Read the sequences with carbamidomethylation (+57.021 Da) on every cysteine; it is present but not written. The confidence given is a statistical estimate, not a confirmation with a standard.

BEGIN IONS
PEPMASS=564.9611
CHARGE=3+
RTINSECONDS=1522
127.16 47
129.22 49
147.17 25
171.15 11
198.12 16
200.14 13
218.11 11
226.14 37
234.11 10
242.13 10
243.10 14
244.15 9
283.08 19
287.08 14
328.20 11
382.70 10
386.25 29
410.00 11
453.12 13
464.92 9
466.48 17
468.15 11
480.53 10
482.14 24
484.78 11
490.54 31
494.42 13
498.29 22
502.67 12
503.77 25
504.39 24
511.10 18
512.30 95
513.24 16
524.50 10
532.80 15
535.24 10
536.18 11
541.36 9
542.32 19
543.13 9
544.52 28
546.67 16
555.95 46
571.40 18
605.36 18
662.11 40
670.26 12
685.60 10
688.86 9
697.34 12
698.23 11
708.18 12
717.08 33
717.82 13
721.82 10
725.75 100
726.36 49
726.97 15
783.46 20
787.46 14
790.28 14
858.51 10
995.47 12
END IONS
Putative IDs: {"AK[+43.0058]GALVDHAENGTPAAK": 0.80, "[+43.0058]-AKGALVDHAENGTPAAK": 0.10}
Too few site-determining ions to place the modification firmly.
Observed mass: 1691.861 Da
Peak assignments for the leading candidate:
y1-H2O	129.22
y1	147.17
y2-H2O	200.14
y2	218.11
b2-NH3	226.14
b2	243.10
y4	386.25
y10++	498.29
y6	544.52
y11++	555.95
y12++	605.36
y13++	662.11
y14++	697.34
y15-H2O++	717.08
y15++	725.75
y8	787.46
y9	858.51
y10	995.47

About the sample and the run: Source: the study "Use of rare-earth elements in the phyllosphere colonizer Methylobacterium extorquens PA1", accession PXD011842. Species sampled: Methylorubrum extorquens PA1. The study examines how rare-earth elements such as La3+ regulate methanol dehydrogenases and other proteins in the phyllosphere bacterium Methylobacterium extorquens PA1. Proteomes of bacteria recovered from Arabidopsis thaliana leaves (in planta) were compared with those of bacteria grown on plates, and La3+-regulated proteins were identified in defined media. Conditions of this sample: strain: PA1; material: bacterial cells. Proteolytic enzyme: trypsin. The spectra come from Orbitrap Fusion, and fragmentation was by HCD. The fragment scans are low resolution (about ±0.5 m/z).